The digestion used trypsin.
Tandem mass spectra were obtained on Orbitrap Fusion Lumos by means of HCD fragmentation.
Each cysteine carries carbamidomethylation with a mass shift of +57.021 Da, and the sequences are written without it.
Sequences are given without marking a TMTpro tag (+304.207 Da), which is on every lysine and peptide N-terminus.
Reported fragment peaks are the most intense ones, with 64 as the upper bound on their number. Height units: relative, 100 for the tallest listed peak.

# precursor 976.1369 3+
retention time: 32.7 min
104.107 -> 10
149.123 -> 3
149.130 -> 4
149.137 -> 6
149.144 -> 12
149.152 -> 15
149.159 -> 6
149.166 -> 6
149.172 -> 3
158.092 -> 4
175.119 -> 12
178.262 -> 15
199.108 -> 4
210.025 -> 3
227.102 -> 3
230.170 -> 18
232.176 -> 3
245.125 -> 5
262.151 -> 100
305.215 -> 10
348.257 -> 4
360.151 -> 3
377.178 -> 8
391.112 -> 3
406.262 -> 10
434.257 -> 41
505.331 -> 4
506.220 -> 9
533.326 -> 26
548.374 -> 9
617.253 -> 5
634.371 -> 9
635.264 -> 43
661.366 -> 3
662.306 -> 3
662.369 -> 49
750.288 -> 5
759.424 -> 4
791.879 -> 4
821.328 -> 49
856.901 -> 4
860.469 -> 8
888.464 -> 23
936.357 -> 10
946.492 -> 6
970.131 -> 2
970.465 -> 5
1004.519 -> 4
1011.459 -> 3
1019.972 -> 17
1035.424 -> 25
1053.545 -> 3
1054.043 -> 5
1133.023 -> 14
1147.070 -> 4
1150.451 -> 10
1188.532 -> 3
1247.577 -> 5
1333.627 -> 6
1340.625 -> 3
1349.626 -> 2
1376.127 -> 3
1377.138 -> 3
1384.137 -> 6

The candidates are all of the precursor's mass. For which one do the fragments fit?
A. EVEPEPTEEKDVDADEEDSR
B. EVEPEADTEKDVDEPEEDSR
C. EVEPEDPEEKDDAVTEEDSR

Selected: A, EVEPEPTEEKDVDADEEDSR. Matched b and y ions: 20 for A, 12 for B and 12 for C.

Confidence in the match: firm, 99%
Fragment ions: 262.15 -> y2, 662.37 -> b3, 821.33 -> y7, 635.26 -> y5, 434.26 -> b1, 533.33 -> b2, 1035.42 -> y9, 888.46 -> b5, 1019.97 -> y15²⁺, 1133.02 -> y17²⁺, 175.12 -> y1, 936.36 -> y8, 1150.45 -> y10, 305.22 -> whole tag, 406.26 -> a1, 634.37 -> a3, 506.22 -> y4, 377.18 -> y3, 860.47 -> a5, 946.49 -> b11²⁺, 750.29 -> y6, 245.13 -> y2-NH3, 1054.04 -> b13²⁺+i, 970.47 -> precursor-NH3³⁺, 617.25 -> y5-H2O, 791.88 -> y11²⁺, 199.11 -> int PT, 759.42 -> b4, 1004.52 -> int PTEEKD, 158.09 -> y1-NH3, 505.33 -> a2, 1188.53 -> y18-H2O²⁺, 1011.46 -> y15-NH3²⁺, 227.10 -> int EP, 360.15 -> y3-NH3, 1053.55 -> b13²⁺, 970.13 -> precursor-H2O³⁺